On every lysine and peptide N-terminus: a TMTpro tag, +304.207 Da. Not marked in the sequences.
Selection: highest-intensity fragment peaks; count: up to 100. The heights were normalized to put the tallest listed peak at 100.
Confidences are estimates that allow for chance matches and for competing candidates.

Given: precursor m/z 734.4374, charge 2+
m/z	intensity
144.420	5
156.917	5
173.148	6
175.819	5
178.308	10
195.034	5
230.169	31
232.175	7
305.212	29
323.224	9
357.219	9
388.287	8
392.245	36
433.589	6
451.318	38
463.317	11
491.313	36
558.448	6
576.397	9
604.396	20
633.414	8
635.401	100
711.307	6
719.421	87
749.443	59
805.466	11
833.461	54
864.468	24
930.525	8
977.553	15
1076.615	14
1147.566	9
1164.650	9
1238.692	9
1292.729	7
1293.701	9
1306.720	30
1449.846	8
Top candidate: SVLN[Deamidated]NPSK
Probability correct: 99%
Chemical formula: C52[13C]14H112N12[15N]4O20
Monoisotopic mass: 1466.8590 Da
Share of listed intensity explained: 73%
Backbone bonds with an ion: 7 of 7
Precursor neutral mass: 1466.860 Da
Order not fixed by the main ion series: none
What each peak is:
mz,ion
305.21,whole tag
392.25,b(1)
451.32,y(1)
463.32,a(2)
491.31,b(2)
576.40,a(3)
604.40,b(3)
635.40,y(3)
719.42,b(4)
749.44,y(4)
805.47,a(5)
833.46,b(5)
864.47,y(5)
930.53,b(6)
977.55,y(6)
1076.62,y(7)

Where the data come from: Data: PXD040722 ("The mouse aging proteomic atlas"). The specimen is from Mus musculus. Conditions of this sample: strain: C57BL/6J; genotype: wild type; mixed in run: ages 6, 15, 24 and 30 months. enzyme=trypsin. Note that the instrument was Orbitrap Fusion Lumos.